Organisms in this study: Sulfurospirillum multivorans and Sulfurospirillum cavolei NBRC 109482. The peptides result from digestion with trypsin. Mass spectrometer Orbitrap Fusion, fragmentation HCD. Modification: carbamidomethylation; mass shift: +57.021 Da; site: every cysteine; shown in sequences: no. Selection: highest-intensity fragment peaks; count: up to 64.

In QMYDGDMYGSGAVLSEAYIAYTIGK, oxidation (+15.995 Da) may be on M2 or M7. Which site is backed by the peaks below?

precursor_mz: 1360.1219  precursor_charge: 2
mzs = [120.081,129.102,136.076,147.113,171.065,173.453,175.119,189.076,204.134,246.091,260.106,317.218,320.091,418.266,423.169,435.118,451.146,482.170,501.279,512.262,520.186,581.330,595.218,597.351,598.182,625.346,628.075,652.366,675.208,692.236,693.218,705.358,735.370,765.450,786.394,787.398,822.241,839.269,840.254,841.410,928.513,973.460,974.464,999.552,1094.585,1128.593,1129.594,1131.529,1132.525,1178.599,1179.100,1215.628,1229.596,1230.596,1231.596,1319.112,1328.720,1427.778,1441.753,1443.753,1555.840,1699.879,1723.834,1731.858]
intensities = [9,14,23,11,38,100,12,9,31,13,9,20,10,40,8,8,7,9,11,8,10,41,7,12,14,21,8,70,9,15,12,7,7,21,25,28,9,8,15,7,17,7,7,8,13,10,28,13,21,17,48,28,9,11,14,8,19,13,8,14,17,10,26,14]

b2 at 260.106, b3 at 423.169 and b5 at 595.218 can be matched with the modification on M7, but not with it on M2. It sits on M7: QMYDGDM[Oxidation]YGSGAVLSEAYIAYTIGK.

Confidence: almost certain, 99%
Ion assignments: 147.113 (y1), 204.134 (y2), 317.218 (y3), 418.266 (y4), 581.330 (y5), 652.366 (y6), 765.450 (y7), 928.513 (y8), 999.552 (y9), 1128.593 (y10), 1215.628 (y11), 1328.720 (y12), 1427.778 (y13), 1555.840 (y15), 1699.879 (y17), 260.106 (b2), 423.169 (b3), 595.218 (b5), 129.102 (y1-H2O), 520.186 (b4-H2O), 692.236 (b6-H2O), 693.218 (b6-NH3), 839.269 (b7-H2O), 840.254 (b7-NH3), 320.091 (int. GDM[Oxidation]), 435.118 (int. DGDM[Oxidation]), 451.146 (int. YDGD), 136.076 (immonium Y)